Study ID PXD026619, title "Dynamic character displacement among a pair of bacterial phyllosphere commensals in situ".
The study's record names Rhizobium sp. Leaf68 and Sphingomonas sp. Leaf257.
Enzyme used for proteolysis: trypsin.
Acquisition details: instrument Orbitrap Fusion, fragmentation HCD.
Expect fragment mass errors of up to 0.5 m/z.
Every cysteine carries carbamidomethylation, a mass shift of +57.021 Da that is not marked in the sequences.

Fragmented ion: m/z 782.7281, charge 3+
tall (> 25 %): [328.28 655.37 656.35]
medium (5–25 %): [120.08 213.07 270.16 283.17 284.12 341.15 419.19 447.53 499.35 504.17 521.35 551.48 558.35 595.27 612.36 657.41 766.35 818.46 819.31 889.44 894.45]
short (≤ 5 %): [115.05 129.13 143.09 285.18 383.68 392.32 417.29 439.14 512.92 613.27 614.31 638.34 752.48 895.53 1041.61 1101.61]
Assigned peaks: 558.35 y5; 655.37 y6 +P; 328.28 y6²⁺; 818.46 y7 +Y; 889.44 y8 +A; 1101.61 y10 +PD; 551.48 y10²⁺; 143.09 b2 +AA; 612.36 b7; 766.35 b9 +PG; 383.68 b9²⁺; 894.45 b10 +Q; 447.53 b10²⁺; 1041.61 b11 +F; 521.35 b11²⁺; 638.34 y6-NH3; 614.31 b13-H2O²⁺; 115.05 a2; 120.08 imm(F); 613.27 b7 13C; 656.35 y6 13C; 895.53 b10 13C
Sequence: AAGLKGNPGQFFGPDAYPPSAQR, 99%
Theoretical neutral mass: 2345.1553 Da
Share of listed intensity explained: 77%
Cleavages seen: 10 of 22
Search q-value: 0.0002
Observed mass: 2345.162 Da